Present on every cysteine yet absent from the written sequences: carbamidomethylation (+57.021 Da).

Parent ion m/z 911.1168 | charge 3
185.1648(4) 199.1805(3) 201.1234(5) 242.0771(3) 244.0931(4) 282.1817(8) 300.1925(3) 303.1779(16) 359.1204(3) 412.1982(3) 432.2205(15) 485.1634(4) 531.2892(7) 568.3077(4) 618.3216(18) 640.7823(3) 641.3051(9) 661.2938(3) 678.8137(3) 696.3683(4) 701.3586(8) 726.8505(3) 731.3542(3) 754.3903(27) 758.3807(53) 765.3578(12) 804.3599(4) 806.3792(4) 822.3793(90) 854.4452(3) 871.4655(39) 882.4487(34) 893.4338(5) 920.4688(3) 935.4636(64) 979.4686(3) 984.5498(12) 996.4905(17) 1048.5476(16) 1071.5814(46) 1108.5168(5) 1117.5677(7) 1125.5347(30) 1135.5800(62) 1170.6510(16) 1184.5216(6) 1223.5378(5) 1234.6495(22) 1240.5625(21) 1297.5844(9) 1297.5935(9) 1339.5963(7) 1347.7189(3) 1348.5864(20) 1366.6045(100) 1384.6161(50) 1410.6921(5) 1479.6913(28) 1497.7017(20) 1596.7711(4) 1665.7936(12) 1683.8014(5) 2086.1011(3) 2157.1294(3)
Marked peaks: 303.18 (y2 +QR) | 432.22 (y3 +E) | 531.29 (y4 +V) | 618.32 (y5 +S) | 765.36 (y6 +M(ox)) | 822.38 (y7 +G) | 935.46 (y8 +I) | 1048.55 (y9 +L) | 1135.58 (y10 +S) | 1234.65 (y11 +V) | 412.20 (b4) | 641.31 (b6 +TQ) | 754.39 (b7 +I) | 882.45 (b8 +Q) | 996.49 (b9 +N) | 1125.53 (b10 +E) | 1240.56 (b11 +D) | 1297.58 (b12 +G) | 1384.62 (b13 +S) | 1497.70 (b14 +L) | 1596.77 (b15 +V) | 1683.80 (b16 +S) | 701.36 (y6-CH4SO) | 758.38 (y7-CH4SO) | 871.47 (y8-CH4SO) | 984.55 (y9-CH4SO) | 1071.58 (y10-CH4SO) | 1117.57 (y10-H2O) | 1170.65 (y11-CH4SO) | 979.47 (b9-NH3) | 1108.52 (b10-NH3) | 1223.54 (b11-NH3) | 1366.60 (b13-H2O) | 1479.69 (b14-H2O) | 1665.79 (b16-H2O) | 201.12 (int(SL)) | 244.09 (int(NE)) | 282.18 (int(SLV-H2O)) | 300.19 (int(SLV)) | 359.12 (int(NED)) | 568.31 (int(PGATQI))
Best match: WPGATQIQNEDGSLVSLIGM(ox)SVEQR
Confidence: fair
Not ruled out: PWGATQIQNEDGSLVSLIGM(ox)SVEQR, speculative
The peaks leave doubt about the order of one residue pair.

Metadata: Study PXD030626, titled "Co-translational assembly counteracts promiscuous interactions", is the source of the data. In terms of species, the sample is from Saccharomyces cerevisiae. Sample conditions: material: affinity pull-down eluate. Cleavage enzyme: trypsin. Instrument = Orbitrap Fusion Lumos. Fragment peaks have been charge-reduced to 1+ wherever their charge could be determined.